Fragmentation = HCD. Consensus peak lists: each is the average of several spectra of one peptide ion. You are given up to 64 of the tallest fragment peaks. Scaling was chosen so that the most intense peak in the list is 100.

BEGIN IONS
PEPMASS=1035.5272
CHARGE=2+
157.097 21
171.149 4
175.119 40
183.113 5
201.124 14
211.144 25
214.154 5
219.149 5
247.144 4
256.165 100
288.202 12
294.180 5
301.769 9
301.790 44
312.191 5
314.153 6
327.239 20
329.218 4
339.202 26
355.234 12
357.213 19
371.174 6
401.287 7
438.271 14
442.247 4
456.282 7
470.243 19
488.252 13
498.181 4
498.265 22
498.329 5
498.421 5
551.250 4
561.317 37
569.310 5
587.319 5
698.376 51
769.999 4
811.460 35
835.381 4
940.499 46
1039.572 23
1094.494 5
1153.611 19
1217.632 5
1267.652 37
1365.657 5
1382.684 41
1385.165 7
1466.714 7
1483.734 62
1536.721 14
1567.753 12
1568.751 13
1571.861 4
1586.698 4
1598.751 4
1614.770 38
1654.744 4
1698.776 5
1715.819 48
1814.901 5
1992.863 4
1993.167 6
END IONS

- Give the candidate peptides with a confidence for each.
  VGVVTMTDNNVEIHC[+57.0215]LIR
Confidence: high

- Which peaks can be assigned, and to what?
  b3 256.165
y12 1483.734
y5 698.376
y14 1715.819
y7 940.499
y11 1382.684
y1 175.119
y13 1614.770
y10 1267.652
y4 561.317
y6 811.460
y8 1039.572
b2 157.097
a4 327.239
y9 1153.611
int(GVVT) 357.213
int(VT) 201.124
b5-H2O 438.271
y2 288.202
b4 355.234
y3 401.287
b5 456.282
y12-NH3 1466.714
b6 587.319
y11-NH3 1365.657
int(VT-H2O) 183.113
y15 1814.901
b6-H2O 569.310
b15++ 835.381

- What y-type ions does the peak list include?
  y1, y2, y3, y4, y5, y6, y7, y8, y9, y10, y11, y12, y13, y14 and y15.